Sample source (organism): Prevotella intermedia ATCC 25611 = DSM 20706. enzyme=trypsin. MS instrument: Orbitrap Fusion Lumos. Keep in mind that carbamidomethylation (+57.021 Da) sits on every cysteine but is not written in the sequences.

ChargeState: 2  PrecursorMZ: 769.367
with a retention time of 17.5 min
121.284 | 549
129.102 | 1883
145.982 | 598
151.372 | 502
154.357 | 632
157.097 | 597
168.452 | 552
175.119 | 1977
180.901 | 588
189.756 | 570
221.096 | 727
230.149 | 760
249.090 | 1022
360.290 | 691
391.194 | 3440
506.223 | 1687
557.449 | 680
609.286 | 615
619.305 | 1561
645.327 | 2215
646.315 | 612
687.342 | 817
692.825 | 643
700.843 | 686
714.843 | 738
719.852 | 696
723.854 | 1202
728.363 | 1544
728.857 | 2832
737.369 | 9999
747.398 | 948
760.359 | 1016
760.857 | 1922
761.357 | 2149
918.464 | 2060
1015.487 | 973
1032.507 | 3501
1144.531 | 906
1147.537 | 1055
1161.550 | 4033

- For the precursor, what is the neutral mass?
  1536.719 Da, calculated as (m/z − 1.00728) × 2.

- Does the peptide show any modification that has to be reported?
  Yes, report oxidation on M1.

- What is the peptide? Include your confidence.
  M[Oxidation]TKENGNKLDSER
Estimated probability: 0.99

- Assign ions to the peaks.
  y1 at 175.119, a2 at 221.096, internal TK at 230.149, b2 at 249.090, y3 at 391.194, b4 at 506.223, y5 at 619.305, y11(2+) at 645.327, y12-17(2+) at 687.342, p-64(2+) at 737.369, y6 at 747.398, p-18(2+) at 760.359, p-17(2+) at 760.857, p-17(2+)+i at 761.357, y8 at 918.464, b9-17 at 1015.487, b9 at 1032.507, y10-17 at 1144.531, b10 at 1147.537, y10 at 1161.550

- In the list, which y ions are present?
  y1, y3, y5, y6, y8, y10 and y11.